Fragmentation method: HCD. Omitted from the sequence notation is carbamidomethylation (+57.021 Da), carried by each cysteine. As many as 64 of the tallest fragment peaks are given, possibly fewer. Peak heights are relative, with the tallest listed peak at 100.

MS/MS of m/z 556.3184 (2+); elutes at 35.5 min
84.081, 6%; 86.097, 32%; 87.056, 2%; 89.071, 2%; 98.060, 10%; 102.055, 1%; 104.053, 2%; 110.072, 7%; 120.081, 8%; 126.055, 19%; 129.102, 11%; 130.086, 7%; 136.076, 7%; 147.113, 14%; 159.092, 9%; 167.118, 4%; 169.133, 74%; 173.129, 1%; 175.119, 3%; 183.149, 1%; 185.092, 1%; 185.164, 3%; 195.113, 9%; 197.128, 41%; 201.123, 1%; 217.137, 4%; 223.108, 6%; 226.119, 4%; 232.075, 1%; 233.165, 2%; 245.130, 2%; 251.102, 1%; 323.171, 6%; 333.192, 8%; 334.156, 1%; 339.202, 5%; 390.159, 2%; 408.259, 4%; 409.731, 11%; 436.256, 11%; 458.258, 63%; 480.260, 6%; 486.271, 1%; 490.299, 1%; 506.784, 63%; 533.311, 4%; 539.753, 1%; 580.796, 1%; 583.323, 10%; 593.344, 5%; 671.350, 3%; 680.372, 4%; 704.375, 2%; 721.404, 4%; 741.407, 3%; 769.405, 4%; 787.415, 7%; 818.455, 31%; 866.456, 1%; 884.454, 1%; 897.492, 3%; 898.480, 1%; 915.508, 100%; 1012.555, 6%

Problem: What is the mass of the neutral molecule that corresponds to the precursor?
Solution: The calculation (m/z − 1.00728) × 2 returns 1110.622 Da.

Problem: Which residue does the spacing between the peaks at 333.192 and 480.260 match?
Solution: With a residue mass of 147.068, phenylalanine (F) matches the gap of 147.068.

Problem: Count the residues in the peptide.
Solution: 9 residues long.

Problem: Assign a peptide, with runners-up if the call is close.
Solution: VPPPQIFWK - high, 99%

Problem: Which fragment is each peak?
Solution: 84.08 -> immonium K-NH3, 86.10 -> immonium L/I, 120.08 -> immonium F, 129.10 -> y1-H2O, 130.09 -> y1-NH3, 147.11 -> y1, 159.09 -> immonium W, 167.12 -> int. PP-CO, 169.13 -> a2, 195.11 -> int. PP, 197.13 -> b2, 226.12 -> int. PQ, 323.17 -> int. PPQ, 333.19 -> y2, 334.16 -> int. FW, 339.20 -> int. PQI, 409.73 -> y6²⁺, 436.26 -> int. PPQI, 458.26 -> y7²⁺, 480.26 -> y3, 486.27 -> int. PQIF, 506.78 -> y8²⁺, 533.31 -> int. PPPQI, 583.32 -> int. PPQIF, 593.34 -> y4, 680.37 -> int. PPPQIF, 704.38 -> y5-NH3, 721.40 -> y5, 769.41 -> int. PPQIFW, 818.46 -> y6, 898.48 -> y7-NH3, 915.51 -> y7, 1012.56 -> y8